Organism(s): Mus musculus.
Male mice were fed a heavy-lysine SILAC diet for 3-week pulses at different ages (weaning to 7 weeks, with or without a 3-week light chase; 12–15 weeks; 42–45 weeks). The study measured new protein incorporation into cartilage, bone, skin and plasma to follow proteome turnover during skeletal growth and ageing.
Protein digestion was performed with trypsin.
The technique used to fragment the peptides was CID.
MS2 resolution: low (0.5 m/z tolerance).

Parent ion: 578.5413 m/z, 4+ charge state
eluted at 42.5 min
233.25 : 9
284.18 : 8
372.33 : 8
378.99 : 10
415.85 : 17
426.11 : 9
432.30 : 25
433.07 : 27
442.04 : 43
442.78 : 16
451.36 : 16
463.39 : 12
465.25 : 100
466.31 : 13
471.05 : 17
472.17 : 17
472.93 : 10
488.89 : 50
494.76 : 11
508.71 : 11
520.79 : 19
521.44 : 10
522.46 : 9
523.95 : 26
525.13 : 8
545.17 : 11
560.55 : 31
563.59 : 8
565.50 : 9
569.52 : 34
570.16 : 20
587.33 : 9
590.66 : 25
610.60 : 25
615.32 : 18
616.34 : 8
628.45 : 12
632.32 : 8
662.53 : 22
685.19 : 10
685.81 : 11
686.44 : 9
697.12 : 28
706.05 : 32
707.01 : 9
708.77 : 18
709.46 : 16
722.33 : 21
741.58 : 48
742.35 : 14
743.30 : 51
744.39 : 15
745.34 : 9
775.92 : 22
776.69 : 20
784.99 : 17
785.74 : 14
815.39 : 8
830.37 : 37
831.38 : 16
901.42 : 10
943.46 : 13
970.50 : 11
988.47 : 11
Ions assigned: y5 = 465.25; y7 +YD = 743.30; y7++ = 372.33; y8 +S = 830.37; y8++ = 415.85; y9 +A = 901.42; y9++ = 451.36; y10 +S = 988.47; b5 = 615.32; b9++ = 520.79; b10++ +P = 569.52; b11++ +W = 662.53; b11+++ = 442.04; b12++ +S = 706.05; b13++ +A = 741.58; b14++ +S = 784.99; b10-H2O++ = 560.55; y10++ or b13+++ = 494.76; y5 isotope = 466.31; b5 isotope = 616.34; y7 isotope = 744.39; y8 isotope = 831.38
Leading candidate: DIK(+6.02)HDPSLQPWSASYDPGSAK(+6.02) - very likely, 90%
Modified residues: a heavy SILAC label on K3 and a heavy SILAC label on K21 | Formula: C90[13C]12H151N27O34 | Precursor error: +1.8 ppm | Explained intensity: 48% | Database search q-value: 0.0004 | Source protein: Carbonic anhydrase 3 (Ca3, P16015) | Position in protein: 37-57 | Protein's organism: Mus musculus | Neutral mass: 2310.136 Da